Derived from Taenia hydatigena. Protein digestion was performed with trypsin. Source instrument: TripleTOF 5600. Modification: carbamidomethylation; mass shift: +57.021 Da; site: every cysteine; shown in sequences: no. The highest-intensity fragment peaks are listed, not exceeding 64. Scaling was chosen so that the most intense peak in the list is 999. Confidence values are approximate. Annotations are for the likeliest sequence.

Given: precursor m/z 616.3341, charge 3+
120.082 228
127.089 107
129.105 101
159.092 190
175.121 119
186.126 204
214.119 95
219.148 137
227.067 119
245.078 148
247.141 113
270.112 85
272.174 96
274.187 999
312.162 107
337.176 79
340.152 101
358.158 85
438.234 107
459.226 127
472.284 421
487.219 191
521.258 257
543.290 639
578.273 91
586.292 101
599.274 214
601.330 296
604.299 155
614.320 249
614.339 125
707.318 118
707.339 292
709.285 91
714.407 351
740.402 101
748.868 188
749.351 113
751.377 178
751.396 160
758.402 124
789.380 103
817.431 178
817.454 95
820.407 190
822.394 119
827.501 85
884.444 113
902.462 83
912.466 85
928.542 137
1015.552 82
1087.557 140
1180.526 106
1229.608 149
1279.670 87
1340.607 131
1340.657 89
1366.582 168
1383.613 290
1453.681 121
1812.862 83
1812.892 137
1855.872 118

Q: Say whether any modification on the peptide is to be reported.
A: No modification to report.

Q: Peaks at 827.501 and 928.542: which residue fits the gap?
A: The difference is 101.041, which corresponds to threonine (T), residue mass 101.048.

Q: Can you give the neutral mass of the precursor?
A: The neutral mass is 1845.980 Da, from (m/z − 1.00728) × 3.

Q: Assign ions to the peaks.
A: y1 +R at 175.121, y4 +PIS at 472.284, y5 +E at 601.330, y6 +I at 714.407, y7 +L at 827.501, y8 +T at 928.542, y11 +TYS at 1279.670, y13^2 +SI at 740.402, y15^2 +PG at 817.454, b2 +NV at 214.119, a2 at 186.126

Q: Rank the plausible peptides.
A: NVPGSITYSTLIEPISR, probability 99%